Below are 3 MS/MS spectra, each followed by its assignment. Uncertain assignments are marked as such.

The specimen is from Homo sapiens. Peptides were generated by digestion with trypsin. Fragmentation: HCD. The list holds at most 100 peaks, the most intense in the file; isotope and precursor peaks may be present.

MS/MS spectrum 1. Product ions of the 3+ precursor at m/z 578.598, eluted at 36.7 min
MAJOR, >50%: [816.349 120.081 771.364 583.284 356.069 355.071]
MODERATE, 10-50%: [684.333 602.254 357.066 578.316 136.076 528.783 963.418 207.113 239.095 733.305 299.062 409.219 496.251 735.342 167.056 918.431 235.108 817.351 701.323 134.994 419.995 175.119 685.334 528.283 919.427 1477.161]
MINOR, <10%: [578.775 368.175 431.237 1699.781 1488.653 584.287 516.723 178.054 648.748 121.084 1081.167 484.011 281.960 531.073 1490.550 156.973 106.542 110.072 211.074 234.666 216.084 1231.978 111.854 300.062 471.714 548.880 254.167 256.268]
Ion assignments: 175.119 y1, 409.219 y3, 496.251 y4, 583.284 y5, 684.333 y6, 771.364 y7, 918.431 y8, 602.254 b5, 701.323 b6, 816.349 b7, 963.418 b8, 516.723 b9-H2O++, 207.113 internal FS-CO, 235.108 internal FS, 120.081 imm(F), 121.084 imm(F) isotope, 584.287 y5 isotope, 685.334 y6 isotope, 817.351 b7 isotope, 919.427 y8 isotope
Proposed sequence: N[Deamidated]RTNDVDFSTSSFSR
Confidence: 55%
Also possible: NRTN[Deamidated]DVDFSTSSFSR (45%)
The doubt is over which residue is modified.

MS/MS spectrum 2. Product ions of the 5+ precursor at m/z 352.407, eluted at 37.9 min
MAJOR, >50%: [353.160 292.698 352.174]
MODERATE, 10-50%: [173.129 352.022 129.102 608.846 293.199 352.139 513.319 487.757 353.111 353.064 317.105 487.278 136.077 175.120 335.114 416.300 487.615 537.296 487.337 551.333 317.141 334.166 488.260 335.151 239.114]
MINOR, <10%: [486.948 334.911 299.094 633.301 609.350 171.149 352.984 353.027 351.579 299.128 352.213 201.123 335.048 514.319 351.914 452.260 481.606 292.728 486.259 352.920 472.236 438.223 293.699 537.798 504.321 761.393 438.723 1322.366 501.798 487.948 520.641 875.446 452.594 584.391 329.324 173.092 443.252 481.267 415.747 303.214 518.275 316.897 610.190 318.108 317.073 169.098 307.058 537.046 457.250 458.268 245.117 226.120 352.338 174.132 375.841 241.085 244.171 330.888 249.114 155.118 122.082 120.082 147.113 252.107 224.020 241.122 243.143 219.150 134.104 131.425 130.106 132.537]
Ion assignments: 175.120 y1, 303.214 y2, 416.300 y3, 487.337 y4, 244.171 y4++, 584.391 y5, 292.698 y5++, 501.798 y8++, 551.333 y9++, 608.846 y10++, 486.948 y12+++, 201.123 b2, 443.252 b8-H2O++, 173.129 a2, 518.275 internal DVFR, 120.082 imm(F), 174.132 a2 isotope, 293.199 y5++ isotope, 293.699 y5++ 2nd isotope, 487.278 y12+++ isotope, 487.615 y12+++ 2nd isotope, 487.948 y12+++ 3rd isotope, 609.350 y10++ isotope
Proposed sequence: TVVNKDVFRDPALKR
Confidence: 99%

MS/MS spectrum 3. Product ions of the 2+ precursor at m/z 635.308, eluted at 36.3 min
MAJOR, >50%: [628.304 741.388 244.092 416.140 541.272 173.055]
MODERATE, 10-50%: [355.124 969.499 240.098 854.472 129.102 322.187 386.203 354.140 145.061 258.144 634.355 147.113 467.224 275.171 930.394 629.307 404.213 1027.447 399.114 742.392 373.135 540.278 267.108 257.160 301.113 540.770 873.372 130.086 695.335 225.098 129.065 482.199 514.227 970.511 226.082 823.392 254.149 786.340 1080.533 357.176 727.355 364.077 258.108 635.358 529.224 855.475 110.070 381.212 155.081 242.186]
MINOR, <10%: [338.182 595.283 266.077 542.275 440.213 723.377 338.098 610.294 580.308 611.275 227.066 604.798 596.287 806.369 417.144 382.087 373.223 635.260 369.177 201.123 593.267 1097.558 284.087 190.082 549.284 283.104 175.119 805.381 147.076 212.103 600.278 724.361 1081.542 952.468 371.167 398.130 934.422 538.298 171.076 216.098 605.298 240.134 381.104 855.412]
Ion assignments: 147.113 y1, 275.171 y2, 404.213 y3, 541.272 y4, 628.304 y5, 741.388 y6, 854.472 y7, 969.499 y8, 1097.558 y9, 549.284 y9++, 173.055 b1, 301.113 b2, 416.140 b3, 529.224 b4, 129.102 y1-H2O, 130.086 y1-NH3, 257.160 y2-H2O, 258.144 y2-NH3, 386.203 y3-H2O, 610.294 y5-H2O, 611.275 y5-NH3, 723.377 y6-H2O, 724.361 y6-NH3, 952.468 y8-NH3, 1080.533 y9-NH3, 540.278 y9-H2O++, 540.770 y9-NH3++, 283.104 b2-H2O, 284.087 b2-NH3, 398.130 b3-H2O, 399.114 b3-NH3, 145.061 a1, 201.123 internal LS, 216.098 internal QD-CO, 225.098 internal SH, 240.098 internal EQ-H2O, 244.092 internal QD, 258.108 internal EQ, 267.108 internal HE, 338.182 internal LSH, 354.140 internal SHE, 357.176 internal QDL, 467.224 internal LSHE, 482.199 internal SHEQ, 110.070 imm(H), 417.144 b3 isotope, 542.275 y4 isotope, 629.307 y5 isotope, 742.392 y6 isotope, 855.475 y7 isotope, 1081.542 y9-NH3 isotope
Proposed sequence: [Carbamyl]-EQDLLSHEQK
Confidence: 99%